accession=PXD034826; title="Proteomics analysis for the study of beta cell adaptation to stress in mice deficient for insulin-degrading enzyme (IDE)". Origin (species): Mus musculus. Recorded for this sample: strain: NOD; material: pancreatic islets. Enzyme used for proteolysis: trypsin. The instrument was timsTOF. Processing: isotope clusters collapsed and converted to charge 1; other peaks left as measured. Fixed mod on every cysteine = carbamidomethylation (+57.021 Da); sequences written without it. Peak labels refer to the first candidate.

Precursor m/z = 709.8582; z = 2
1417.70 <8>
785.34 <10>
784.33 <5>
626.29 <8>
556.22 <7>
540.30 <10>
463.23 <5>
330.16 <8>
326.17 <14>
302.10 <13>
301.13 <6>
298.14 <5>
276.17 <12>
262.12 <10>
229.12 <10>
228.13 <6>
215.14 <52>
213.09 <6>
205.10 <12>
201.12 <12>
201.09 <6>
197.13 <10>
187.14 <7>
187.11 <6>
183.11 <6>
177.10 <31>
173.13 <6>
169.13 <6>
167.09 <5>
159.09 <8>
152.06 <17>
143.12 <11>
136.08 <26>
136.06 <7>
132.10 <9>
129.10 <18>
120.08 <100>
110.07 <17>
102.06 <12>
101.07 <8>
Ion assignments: y2 215.14, y3 330.16, y5 540.30, b2 205.10, y2-18 197.13, a2 177.10, internal LD-28 201.12, internal DP 213.09, internal NI 228.13, internal LD 229.12, internal FN 262.12, internal YH 301.13, internal PLD 326.17, internal HPLD 463.23, immonium H 110.07, immonium F 120.08, immonium Y 136.08
Likeliest peptide: GFFNIYHPLDPV (prob. 0.65); alternatively anything else (prob. 0.35)
Observed mass: 1417.702 Da